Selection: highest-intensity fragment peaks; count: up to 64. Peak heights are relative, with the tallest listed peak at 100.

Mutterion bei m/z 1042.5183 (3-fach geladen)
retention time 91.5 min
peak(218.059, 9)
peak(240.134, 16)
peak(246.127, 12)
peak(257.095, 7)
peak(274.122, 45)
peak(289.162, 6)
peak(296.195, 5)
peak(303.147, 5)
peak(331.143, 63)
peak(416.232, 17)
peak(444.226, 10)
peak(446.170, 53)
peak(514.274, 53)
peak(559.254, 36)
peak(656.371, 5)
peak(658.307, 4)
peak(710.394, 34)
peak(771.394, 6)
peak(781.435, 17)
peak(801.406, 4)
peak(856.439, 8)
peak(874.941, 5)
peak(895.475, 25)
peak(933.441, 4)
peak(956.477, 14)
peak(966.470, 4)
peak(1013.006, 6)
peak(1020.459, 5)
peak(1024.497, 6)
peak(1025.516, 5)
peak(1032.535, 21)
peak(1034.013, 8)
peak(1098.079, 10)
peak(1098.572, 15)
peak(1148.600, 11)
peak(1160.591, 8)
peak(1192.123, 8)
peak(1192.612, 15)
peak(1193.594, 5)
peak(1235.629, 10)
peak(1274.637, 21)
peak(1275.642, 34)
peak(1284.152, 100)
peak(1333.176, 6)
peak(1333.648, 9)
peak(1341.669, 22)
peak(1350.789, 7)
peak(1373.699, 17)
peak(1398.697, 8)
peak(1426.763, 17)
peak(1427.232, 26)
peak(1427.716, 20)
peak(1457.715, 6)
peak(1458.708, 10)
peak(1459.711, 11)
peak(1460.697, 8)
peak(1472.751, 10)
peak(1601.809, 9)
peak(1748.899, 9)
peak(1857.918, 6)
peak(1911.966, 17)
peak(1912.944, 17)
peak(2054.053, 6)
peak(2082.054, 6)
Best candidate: IC[Carbamidomethyl]GLDPSSTLGIYFEVVNQHNAPVPQGGR
Reliability: 99%
Alternatives: none in contention
Modified residues: carbamidomethylation on C2; Chemical formula: C137H213N39O43S; Monoisotopic mass: 3124.5400 Da; Share of listed intensity explained: 72%; Bond coverage: 21 of 28; From protein: Protein transport protein Sec23B (Sec23b, Q9D662); Residues: 450-478; Taxon: Mus musculus; Precursor neutral mass: 3124.533 Da; Residues whose order the peaks leave open: I1-C2, G11-I12, E15-V16, P23-V24, P25-Q26, G27-R29
Annotated peaks: 218.06 (int(C[Carbamidomethyl]G)), 246.13 (a2), 274.12 (b2), 289.16 (y3), 303.15 (a3), 331.14 (b3), 416.23 (a4), 444.23 (b4), 446.17 (int(C[Carbamidomethyl]GLD)), 514.27 (y5), 559.25 (b5), 710.39 (y7), 781.44 (y8), 801.41 (y15²⁺), 874.94 (y16²⁺), 895.48 (y9), 956.48 (y17²⁺), 1032.54 (y10), 1098.08 (y20²⁺), 1098.57 (y20²⁺ 13C), 1148.60 (y21²⁺), 1160.59 (y11), 1192.12 (y22²⁺), 1235.63 (y23²⁺), 1274.64 (y12), 1275.64 (y24-NH3²⁺), 1284.15 (y24²⁺), 1341.67 (y25²⁺), 1373.70 (y13), 1601.81 (y15), 1748.90 (y16), 1911.97 (y17), 2082.05 (y19)

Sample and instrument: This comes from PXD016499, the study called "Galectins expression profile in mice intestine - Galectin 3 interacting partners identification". This one is from Mus musculus. Recorded for this sample: strain: C57BL/6; material: jejunum enterocytes. Cleaved with trypsin. Frag. method: HCD.